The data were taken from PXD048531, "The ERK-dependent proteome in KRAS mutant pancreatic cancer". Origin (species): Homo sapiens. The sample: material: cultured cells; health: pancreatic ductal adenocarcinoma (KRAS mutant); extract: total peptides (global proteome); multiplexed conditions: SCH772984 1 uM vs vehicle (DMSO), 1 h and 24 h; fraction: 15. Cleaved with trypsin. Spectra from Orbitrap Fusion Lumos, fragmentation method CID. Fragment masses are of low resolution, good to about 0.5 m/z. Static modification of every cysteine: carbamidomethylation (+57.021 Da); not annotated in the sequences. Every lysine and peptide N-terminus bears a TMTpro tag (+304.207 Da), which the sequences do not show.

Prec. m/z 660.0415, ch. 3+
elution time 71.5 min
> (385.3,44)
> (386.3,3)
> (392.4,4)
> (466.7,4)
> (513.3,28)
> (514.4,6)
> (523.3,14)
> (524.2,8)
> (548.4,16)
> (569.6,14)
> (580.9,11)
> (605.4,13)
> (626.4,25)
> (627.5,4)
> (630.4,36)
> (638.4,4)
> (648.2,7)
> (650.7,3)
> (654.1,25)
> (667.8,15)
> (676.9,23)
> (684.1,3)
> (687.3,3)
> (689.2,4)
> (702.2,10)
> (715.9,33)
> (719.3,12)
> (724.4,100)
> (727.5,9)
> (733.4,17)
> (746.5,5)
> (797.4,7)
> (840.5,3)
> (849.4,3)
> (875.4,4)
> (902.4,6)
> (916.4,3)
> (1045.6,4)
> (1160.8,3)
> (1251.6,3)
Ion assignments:
m/z 548.4: y2
m/z 605.4: y3
m/z 719.3: y4
m/z 746.5: b5
m/z 875.4: b6
m/z 1045.6: b8
m/z 523.3: b8(2+)
m/z 580.9: b9(2+)
m/z 630.4: b10(2+)
m/z 687.3: b11(2+)
m/z 916.4: y6-17
m/z 715.9: b12(2+) or y11(2+)
m/z 654.1: precursor-18(3+)
Candidate sequences: {"ADGVVEGIDVNGPK": "high, 99%"}
PTMs: only the fixed ones
Elemental formula: C74[13C]14H146N18[15N]4O28
Monoisotopic mass: 1977.1028 Da
Mass error: -0.1 ppm
Share of listed intensity explained: 33%
Cleavages seen: 7 of 13
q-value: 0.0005
Observed mass: 1977.103 Da
Residues whose order the peaks leave open: A1-V5, G7-I8, P13-K14